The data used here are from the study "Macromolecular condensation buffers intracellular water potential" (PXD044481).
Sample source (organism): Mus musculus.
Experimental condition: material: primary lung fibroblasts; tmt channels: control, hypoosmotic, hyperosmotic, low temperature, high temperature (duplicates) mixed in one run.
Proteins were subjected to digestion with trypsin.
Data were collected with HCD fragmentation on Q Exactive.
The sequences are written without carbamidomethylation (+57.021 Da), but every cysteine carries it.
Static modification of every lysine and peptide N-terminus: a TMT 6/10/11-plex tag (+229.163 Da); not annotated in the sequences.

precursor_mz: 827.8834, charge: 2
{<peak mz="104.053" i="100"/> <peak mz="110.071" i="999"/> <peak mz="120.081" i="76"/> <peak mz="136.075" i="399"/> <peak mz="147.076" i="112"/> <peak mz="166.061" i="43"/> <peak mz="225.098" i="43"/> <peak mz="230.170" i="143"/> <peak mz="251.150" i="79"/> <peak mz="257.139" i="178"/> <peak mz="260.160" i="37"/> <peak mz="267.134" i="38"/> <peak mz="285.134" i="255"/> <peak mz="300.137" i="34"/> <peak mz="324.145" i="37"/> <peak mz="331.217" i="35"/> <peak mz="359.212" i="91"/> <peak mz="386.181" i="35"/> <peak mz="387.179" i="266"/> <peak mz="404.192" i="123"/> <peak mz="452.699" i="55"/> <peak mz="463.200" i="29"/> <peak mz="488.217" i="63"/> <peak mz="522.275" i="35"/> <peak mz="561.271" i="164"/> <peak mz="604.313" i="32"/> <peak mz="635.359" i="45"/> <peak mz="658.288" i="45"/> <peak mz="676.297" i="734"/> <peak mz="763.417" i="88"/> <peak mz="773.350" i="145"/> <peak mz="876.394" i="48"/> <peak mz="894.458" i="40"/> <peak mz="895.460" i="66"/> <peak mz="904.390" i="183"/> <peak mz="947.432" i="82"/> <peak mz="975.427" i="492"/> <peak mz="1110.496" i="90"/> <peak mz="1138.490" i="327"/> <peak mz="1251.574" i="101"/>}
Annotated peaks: 267.134 (y2 +FT) | 404.192 (y3 +H) | 359.212 (b1 +E) | 561.271 (b3 +SD) | 676.297 (b4 +D) | 773.350 (b5 +P) | 904.390 (b6 +M) | 975.427 (b7 +A) | 1138.490 (b8 +Y) | 1251.574 (b9 +I) | 386.181 (y3-H2O) | 658.288 (b4-H2O) | 331.217 (a1) | 876.394 (a6) | 947.432 (a7) | 1110.496 (a8) | 251.150 (int(IH)) | 257.139 (int(HF-CO)) | 285.134 (int(HF)) | 300.137 (int(PMA)) | 463.200 (int(PMAY)) | 104.053 (immonium M) | 110.071 (immonium H) | 120.081 (immonium F) | 136.075 (immonium Y) | 230.170 (intact tag)
Assignment: ESDDPMAYIHFT
Confidence: high
PTMs: only the fixed ones | Monoisotopic mass: 1653.7548 Da | Mass error: -1.5 ppm | Explained intensity: 84% | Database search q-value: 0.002 | Species: Mus musculus | Cleavage: one end was not made by the enzyme